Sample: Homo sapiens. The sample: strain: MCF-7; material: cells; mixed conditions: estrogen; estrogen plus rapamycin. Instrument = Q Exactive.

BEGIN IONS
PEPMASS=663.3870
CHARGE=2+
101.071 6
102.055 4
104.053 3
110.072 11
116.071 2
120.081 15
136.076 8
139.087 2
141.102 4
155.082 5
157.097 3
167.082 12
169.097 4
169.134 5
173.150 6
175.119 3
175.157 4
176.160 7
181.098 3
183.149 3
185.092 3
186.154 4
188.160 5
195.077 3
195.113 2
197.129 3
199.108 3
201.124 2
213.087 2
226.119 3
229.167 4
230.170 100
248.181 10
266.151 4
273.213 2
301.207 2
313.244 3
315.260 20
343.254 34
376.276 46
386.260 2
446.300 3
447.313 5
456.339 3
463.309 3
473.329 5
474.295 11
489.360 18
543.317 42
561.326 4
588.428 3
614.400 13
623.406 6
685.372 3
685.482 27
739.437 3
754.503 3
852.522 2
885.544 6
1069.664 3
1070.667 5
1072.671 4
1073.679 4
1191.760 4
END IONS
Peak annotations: 376.28 (y1+), 489.36 (y2+), 588.43 (y3+), 685.48 (y4+), 343.25 (b1+), 474.30 (b2+), 754.50 (y5-H3PO4+), 885.54 (y6-H3PO4+), 543.32 (b3-H3PO4+), 739.44 (b5-H3PO4+), 852.52 (b6-H3PO4+), 315.26 (a1+), 446.30 (a2+), 614.40 (precursor-H3PO4++), 169.13 (internal PV-CO), 197.13 (internal PV), 104.05 (imm(M)), 230.17 (tag ion)
Ranked matches:
* [TMT6plex]-LMS[Phospho]PVLK[TMT6plex], near certain, 99%
PTMs: a TMT 6/10/11-plex tag on the N-terminus, phosphorylation on S3 and a TMT 6/10/11-plex tag on K7
Mass error: -0.1 ppm
Share of listed intensity explained: 62%
Bonds covered: 6 of 6
Residues the ladder does not order: none